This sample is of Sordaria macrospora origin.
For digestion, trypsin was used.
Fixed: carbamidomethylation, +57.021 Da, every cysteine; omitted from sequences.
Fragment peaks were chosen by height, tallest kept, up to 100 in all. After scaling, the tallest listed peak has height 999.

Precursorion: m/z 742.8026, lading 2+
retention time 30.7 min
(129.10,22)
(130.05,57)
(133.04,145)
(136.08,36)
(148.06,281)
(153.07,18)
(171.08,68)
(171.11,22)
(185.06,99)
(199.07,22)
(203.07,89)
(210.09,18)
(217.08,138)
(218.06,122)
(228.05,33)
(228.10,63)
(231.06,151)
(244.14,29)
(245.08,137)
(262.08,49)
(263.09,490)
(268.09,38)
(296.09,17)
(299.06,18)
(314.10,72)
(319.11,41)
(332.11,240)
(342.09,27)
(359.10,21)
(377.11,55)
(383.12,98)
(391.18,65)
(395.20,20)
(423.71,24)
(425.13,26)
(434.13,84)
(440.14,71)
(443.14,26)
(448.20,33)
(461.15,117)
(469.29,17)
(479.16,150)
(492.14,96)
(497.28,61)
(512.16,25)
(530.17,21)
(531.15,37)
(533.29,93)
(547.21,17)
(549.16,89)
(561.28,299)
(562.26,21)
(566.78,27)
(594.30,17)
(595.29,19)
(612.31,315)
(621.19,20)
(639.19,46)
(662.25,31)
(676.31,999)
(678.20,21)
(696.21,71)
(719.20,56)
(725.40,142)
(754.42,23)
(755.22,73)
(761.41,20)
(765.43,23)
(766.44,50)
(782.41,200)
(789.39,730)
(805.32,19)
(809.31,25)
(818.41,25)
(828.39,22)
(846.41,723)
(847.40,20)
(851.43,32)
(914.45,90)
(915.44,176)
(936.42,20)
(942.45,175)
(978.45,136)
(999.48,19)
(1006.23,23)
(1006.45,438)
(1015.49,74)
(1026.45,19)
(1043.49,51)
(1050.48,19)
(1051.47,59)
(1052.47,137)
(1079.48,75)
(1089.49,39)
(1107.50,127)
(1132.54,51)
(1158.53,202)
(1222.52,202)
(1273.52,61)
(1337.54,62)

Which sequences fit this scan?
* RSM[Oxidation]GLDLGCTDDE, secure

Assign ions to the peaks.
130.05 y1-H2O, 133.04 imm(C(cam)), 148.06 y1, 171.11 int. GL, 199.07 int. TD-H2O, 203.07 int. DD-CO, 217.08 int. TD, 218.06 int. GC, 231.06 int. DD, 244.14 b2, 245.08 y2-H2O, 262.08 int. CT, 263.09 y2, 314.10 int. TDD-H2O, 319.11 int. GCT, 332.11 int. TDD, 359.10 int. CTD-H2O, 377.11 int. CTD, 391.18 b3, 395.20 b7(2+), 423.71 b8(2+), 434.13 int. GCTD, 448.20 b4, 461.15 y4-H2O, 479.16 y4, 492.14 int. CTDD, 497.28 b5-CH4SO, 533.29 a5, 561.28 b5, 612.31 b6-CH4SO, 621.19 y5-H2O, 639.19 y5, 676.31 b6, 678.20 y6-H2O, 696.21 y6, 725.40 b7-CH4SO, 782.41 b8-CH4SO, 789.39 b7, 818.41 a8, 828.39 b8-H2O, 846.41 b8, 942.45 b9-CH4SO, 978.45 a9, 1006.45 b9, 1043.49 b10-CH4SO, 1089.49 b10-H2O, 1107.50 b10, 1158.53 b11-CH4SO, 1222.52 b11, 1337.54 b12

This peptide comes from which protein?
Uncharacterized protein (SMACR_00311, A0A8S9A492), residues 263 to 275.

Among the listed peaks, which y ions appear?
y1, y2, y4, y5 and y6.